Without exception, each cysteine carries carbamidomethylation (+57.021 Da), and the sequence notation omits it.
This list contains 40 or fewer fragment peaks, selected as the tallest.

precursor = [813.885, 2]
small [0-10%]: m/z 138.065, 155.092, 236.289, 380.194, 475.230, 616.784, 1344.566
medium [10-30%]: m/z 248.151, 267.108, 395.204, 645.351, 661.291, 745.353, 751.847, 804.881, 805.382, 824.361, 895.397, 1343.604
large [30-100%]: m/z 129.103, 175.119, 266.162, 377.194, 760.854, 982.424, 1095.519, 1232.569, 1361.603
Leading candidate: HKEHISAYGEGNER (secure, 99%)
Explained intensity: 82% | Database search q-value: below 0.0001 | Precursor neutral mass: 1625.755 Da
What each peak is:
y1 175.12
b2-H2O 248.15
b2 266.16
internal-EH 267.11
b3-H2O 377.19
internal-EHI 380.19
b3 395.20
y4 475.23
y11^2 616.78
b5 645.35
y6 661.29
y13^2 745.35
precursor-H2O^2 804.88
precursor-NH3^2 805.38
y7 824.36
y8 895.40
y9 982.42
y10 1095.52
y11 1232.57
y12-H2O 1343.60
y12-NH3 1344.57
y12 1361.60

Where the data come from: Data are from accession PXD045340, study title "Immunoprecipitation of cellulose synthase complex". Species of origin: Arabidopsis thaliana. Sample conditions: material: seedlings; genotype: expressing LTi6b-GFP; treatment: control bait LTi6b-GFP; time: 10 days old; extract: GFP-Trap immunoprecipitation, on-bead trypsin digest. Proteolysis was carried out with trypsin. MS instrument: Q Exactive | fragmentation: HCD.